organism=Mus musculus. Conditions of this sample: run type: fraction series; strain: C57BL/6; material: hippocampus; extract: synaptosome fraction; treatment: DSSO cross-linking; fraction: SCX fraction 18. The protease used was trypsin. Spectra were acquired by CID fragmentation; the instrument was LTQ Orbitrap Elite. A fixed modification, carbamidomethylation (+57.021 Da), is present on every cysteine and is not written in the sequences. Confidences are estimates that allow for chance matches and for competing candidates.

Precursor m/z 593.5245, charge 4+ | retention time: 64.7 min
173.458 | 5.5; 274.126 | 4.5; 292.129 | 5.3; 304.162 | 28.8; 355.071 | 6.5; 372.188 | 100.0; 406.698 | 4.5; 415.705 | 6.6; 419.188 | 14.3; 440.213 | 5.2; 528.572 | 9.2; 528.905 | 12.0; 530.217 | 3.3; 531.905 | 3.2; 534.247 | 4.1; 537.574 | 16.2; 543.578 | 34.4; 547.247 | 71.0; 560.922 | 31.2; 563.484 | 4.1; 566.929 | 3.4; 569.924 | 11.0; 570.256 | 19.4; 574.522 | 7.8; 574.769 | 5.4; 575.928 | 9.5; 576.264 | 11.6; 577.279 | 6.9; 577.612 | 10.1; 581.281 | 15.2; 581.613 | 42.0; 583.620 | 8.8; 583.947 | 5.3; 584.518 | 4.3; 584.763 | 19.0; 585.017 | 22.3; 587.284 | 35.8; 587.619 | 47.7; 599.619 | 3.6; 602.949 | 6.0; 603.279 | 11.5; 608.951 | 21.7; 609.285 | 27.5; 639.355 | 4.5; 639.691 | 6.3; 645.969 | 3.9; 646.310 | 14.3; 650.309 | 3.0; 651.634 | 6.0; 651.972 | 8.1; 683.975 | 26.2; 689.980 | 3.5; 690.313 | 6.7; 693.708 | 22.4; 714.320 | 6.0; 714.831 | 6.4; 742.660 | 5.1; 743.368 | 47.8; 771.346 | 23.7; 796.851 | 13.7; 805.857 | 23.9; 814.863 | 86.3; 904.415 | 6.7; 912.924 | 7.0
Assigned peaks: 274.126 -> y4++, 304.162 -> y2+, 372.188 -> y6++, 406.698 -> y7-H2O++, 415.705 -> y7++, 419.188 -> y3+, 440.213 -> internal PVQD, 530.217 -> y4-NH3+, 543.578 -> b15+++, 547.247 -> y4+, 575.928 -> b16+++, 576.264 -> b11++, 608.951 -> b17+++, 609.285 -> b17+++ isotope, 646.310 -> y5+, 651.634 -> b18+++, 651.972 -> b18+++ isotope, 689.980 -> b19+++, 690.313 -> b19+++ isotope, 714.320 -> b13++, 743.368 -> y6+, 771.346 -> b14++, 805.857 -> b15-H2O++, 814.863 -> b15++, 904.415 -> b17-NH3++, 912.924 -> b17++
Matches:
1. KPSTEGGEEHVFENSPVQDER 0.90
Calculated monoisotopic mass: 2370.0724 Da
Error: -1.5 ppm
Backbone bonds with an ion: 8 of 20
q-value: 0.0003
Source protein: SAM and SH3 domain-containing protein 1 (Sash1, F8VQK5)
Position in protein: 276-296
Species: Mus musculus
Neutral mass: 2370.069 Da
Order not fixed by the main ion series: K1-V11, F12-E13, E20-R21